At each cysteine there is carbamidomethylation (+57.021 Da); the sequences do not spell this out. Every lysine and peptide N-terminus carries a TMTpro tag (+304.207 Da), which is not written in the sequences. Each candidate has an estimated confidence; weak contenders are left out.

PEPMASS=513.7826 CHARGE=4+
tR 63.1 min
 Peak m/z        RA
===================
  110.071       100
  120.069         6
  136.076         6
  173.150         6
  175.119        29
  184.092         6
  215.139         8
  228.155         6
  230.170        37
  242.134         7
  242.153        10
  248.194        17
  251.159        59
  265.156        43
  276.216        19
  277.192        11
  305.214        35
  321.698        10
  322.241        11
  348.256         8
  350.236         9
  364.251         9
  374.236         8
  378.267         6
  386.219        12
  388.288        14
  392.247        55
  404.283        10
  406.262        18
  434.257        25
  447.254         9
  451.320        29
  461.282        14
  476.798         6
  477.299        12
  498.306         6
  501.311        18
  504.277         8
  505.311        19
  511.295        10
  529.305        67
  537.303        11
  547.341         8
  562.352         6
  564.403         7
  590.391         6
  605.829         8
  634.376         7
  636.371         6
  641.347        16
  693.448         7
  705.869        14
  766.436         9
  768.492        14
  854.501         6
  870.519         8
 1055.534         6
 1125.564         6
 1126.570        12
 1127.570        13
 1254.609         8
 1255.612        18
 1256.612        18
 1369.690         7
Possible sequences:
1. SHLEASSDQWKR: very strong
Molecular formula: C77[13C]14H144N22[15N]4O27
Bonds covered: 7 of 11
Interpreted peaks: 110.07 immonium H; 529.31 b2; 392.25 b1; 265.16 b2²⁺; 305.21 cleaved tag; 175.12 y1; 501.31 a2; 641.35 y8²⁺; 705.87 y9²⁺; 461.28 y4²⁺; 386.22 b4²⁺; 511.30 b2-H2O; 321.70 b3²⁺; 364.25 a1; 605.83 y7²⁺; 590.39 y2-NH3

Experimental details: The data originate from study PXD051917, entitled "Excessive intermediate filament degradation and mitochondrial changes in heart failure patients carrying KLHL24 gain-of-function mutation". Sample origin: Homo sapiens. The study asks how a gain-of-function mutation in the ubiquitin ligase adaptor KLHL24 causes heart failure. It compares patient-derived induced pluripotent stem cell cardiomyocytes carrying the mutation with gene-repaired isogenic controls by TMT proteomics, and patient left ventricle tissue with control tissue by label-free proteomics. The digest was prepared with trypsin. Recorded with HCD fragmentation (instrument: Orbitrap Exploris 480).